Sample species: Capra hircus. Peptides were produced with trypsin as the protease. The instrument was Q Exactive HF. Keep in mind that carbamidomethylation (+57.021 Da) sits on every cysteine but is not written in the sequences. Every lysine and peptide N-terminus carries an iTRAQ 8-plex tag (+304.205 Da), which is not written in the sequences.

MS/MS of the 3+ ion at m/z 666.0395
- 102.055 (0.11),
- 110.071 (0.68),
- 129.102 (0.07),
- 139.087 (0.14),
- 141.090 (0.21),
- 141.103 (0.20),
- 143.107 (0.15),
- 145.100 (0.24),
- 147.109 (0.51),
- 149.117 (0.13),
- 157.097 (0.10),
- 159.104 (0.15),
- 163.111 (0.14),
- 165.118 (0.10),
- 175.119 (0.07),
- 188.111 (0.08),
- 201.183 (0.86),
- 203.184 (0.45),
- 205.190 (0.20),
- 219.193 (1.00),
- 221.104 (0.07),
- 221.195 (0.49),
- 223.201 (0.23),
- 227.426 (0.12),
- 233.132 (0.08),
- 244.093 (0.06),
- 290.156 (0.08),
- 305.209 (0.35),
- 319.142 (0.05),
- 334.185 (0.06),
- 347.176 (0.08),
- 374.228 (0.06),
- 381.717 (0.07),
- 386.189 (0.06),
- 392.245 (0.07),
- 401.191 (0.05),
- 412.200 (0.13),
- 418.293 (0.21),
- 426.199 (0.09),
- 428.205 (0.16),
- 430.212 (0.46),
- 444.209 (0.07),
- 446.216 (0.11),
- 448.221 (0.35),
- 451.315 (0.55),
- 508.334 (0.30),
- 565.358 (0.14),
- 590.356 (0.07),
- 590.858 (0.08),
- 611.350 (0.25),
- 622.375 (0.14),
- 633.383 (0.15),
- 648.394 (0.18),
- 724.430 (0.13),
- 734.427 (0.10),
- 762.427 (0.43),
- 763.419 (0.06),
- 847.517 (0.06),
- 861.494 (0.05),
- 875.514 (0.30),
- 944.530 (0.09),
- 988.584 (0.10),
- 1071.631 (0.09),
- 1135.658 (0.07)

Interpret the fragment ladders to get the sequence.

Converting the precursor at m/z 666.0395 (3+) to neutral mass gives 1995.097 Da.

The y series is read from the C-terminus and starts from water plus a proton (19.018):
y1 451.315: +432.297 = K(+304.21)
y2 611.350: +160.035 = C(+57.02)
y3 724.430: +113.080 = L/I
y4 861.494: +137.064 = H
Spacing between the final y ion and MH+: 1134.61 = an open gap

Reading from the N-terminal end, the b series starts at a proton (1.007):
b1 418.293: +417.286 = L/I with the terminal +304.21
b3 633.383: +215.090 = a gap (could be N + T, or Q + S, in either order)
b4 762.427: +129.044 = E
b5 875.514: +113.087 = L/I
b6 988.584: +113.070 = L/I

Joining the ladders at b 988.584 and y 861.494: 147.03 = M(+15.99)

Together the steps give L[gap 215.090]ELLM[Oxidation]HLCK, with each open stretch written as its mass. Each L may be isoleucine.

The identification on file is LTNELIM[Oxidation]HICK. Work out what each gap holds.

215.090 = TN (calculated 215.091)
Its calculated mass is 1995.111 Da, and the precursor gives 1995.097.

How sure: 0.99
Fragment assignments:
mz,ion
110.071,imm. H
451.315,y1
762.427,b4
305.209,tag ion
875.514,b5
611.350,y2
418.293,b1
633.383,b3
724.430,y3
102.055,imm. E
988.584,b6
734.427,a4
1071.631,b7-CH4SO
944.530,y5-CH4SO
847.517,a5
861.494,y4